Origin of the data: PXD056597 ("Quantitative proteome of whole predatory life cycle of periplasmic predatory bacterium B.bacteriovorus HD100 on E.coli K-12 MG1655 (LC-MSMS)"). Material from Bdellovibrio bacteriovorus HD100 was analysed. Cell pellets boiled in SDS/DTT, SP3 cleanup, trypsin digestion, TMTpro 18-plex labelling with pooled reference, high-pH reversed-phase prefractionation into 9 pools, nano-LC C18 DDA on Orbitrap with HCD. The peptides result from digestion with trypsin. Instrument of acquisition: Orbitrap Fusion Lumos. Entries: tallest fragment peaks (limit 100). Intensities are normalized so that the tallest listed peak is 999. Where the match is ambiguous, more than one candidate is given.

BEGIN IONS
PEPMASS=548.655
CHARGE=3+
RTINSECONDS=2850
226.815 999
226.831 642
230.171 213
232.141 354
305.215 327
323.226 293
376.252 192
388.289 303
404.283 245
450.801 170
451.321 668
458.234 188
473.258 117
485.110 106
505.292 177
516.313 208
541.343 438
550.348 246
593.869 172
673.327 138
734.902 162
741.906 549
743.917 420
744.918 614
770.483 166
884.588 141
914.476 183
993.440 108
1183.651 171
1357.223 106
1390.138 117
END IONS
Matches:
* (tmtpro)-RVGLGIAQSPEGR - 99%
PTMs: a TMTpro tag on the N-terminus
Matched intensity: 29%
Species: Bdellovibrio bacteriovorus
Neutral mass: 1642.943 Da
Peak assignments:
y(2)	232.141
tag ion	305.215
b(6)²⁺	450.801
y(4)	458.234
b(8)-H2O²⁺	541.343
b(8)²⁺	550.348
b(9)²⁺	593.869
y(6)	673.327
b(5)-NH3	770.483
y(9)	914.476
y(12)	1183.651